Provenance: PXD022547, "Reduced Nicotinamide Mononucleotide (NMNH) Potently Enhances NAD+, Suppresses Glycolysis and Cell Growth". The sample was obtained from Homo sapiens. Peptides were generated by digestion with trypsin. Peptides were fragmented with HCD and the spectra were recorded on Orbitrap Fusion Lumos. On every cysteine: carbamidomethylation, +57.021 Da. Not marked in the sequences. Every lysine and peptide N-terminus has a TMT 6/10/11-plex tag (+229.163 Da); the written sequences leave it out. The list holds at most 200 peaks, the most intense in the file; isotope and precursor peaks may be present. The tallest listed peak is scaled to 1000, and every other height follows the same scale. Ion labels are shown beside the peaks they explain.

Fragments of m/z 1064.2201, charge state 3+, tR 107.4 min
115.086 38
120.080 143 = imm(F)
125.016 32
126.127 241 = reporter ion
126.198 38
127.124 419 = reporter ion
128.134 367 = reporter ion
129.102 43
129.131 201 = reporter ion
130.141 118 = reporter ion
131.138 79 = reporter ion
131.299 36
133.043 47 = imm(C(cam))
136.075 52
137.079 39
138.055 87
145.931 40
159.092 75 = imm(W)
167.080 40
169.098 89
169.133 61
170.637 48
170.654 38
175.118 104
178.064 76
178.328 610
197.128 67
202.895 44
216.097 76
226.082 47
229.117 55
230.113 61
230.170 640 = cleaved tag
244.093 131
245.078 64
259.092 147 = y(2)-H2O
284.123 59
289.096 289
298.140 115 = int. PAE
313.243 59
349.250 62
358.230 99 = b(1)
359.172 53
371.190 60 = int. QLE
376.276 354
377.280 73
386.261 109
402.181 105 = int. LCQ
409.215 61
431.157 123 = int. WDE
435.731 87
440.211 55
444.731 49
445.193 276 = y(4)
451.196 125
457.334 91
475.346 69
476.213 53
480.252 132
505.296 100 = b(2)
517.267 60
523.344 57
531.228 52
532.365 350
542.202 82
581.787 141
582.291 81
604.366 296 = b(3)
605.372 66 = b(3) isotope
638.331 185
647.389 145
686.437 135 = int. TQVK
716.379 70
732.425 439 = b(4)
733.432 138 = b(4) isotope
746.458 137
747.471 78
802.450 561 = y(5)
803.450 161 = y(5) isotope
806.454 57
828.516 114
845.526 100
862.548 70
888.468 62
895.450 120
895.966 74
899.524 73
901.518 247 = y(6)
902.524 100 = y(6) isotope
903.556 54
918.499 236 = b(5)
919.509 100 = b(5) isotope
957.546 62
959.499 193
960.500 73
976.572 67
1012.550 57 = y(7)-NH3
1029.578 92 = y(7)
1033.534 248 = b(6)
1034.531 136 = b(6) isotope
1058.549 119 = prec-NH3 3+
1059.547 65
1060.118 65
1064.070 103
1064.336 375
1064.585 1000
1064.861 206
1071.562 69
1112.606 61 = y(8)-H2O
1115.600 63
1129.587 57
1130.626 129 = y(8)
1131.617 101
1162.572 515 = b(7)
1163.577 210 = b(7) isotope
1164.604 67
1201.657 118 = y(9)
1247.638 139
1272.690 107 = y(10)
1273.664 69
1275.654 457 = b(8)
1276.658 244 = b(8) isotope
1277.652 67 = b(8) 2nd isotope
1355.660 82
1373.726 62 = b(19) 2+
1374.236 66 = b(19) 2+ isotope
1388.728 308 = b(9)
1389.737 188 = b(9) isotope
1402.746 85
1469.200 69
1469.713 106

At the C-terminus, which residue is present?
Glutamate (E)

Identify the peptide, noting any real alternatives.
QFVQWDELLCQLEAATQVKPAEE 0.99
Likely interfering peptide: GTGGVDTAAVGGVFDVSNADRLGFSEVELVQMVVDGVK (4+, m/z 1064.06): y(1) 376.276, y(2) 475.346, y(3) 532.365, y(4) 647.389, b(6) 716.379, y(5) 746.458, y(6) 845.526, b(9) 959.499, y(7) 976.572